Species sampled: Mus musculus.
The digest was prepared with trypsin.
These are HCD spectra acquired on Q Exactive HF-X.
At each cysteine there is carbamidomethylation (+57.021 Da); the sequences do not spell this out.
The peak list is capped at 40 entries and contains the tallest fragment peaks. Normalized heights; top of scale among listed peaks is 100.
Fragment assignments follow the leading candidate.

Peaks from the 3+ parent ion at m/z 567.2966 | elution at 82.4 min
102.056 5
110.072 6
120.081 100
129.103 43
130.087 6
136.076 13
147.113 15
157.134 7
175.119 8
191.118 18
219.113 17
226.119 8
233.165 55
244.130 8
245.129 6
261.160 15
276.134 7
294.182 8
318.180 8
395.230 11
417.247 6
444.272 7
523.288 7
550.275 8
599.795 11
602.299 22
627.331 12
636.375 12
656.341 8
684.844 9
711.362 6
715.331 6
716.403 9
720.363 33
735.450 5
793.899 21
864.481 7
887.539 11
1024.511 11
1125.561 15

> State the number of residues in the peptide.
Residues: 14.

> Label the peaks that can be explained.
147.11,y1
294.18,y2
395.23,y3
523.29,y4
636.38,y5
864.48,y7
1024.51,y8
1125.56,y9
627.33,y10++
684.84,y11++
720.36,y12++
793.90,y13++
261.16,b2
129.10,y1-H2O
130.09,y1-NH3
711.36,y12-H2O++
233.17,a2
191.12,internal FA-CO
219.11,internal FA
244.13,internal DK
102.06,immonium E
120.08,immonium F

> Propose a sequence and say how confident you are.
LFADKTCEVLQTFK (confidence 99%)